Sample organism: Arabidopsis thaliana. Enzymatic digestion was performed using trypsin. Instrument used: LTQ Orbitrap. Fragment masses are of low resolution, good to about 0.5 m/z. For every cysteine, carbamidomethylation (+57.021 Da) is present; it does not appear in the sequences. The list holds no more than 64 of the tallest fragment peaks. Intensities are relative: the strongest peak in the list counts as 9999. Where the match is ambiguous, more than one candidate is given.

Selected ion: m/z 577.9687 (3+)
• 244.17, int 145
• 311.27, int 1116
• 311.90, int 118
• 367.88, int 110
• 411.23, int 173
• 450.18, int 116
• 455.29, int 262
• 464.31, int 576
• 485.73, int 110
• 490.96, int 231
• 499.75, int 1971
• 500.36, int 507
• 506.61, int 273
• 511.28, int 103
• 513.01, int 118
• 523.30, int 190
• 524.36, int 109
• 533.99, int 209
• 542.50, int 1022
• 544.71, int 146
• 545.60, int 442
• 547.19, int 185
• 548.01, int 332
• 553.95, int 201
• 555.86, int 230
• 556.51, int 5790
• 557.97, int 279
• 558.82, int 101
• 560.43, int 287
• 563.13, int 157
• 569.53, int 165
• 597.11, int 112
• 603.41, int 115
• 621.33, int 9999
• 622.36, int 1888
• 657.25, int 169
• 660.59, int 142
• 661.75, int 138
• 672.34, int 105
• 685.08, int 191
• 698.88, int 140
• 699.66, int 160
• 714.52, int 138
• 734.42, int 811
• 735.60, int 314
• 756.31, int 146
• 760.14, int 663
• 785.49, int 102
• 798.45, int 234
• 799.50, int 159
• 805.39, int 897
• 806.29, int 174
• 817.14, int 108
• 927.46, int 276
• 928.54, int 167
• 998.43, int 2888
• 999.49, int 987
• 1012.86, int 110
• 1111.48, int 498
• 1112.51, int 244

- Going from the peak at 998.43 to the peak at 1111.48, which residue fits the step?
  Gap: 113.05 | Match: leucine or isoleucine (L/I) | Residue mass: 113.08

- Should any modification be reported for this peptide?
  Yes. To be listed: phosphorylation on S13.

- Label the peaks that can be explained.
  621.33 y5 | 311.27 y5++ | 734.42 y6 | 805.39 y7 | 760.14 y13++ | 455.29 b4 | 798.45 b7 | 927.46 b8 | 464.31 b8++ | 998.43 b9 | 499.75 b9++ | 1111.48 b10 | 556.51 b10++ | 490.96 b9-H2O++ | 622.36 y5 13C | 735.60 y6 13C | 806.29 y7 13C | 928.54 b8 13C | 999.49 b9 13C | 1112.51 b10 13C

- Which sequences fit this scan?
  VNLKDDLEAIPLS[Phospho]PK
Reliability: 0.99

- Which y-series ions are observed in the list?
  y5, y6, y7 and y13.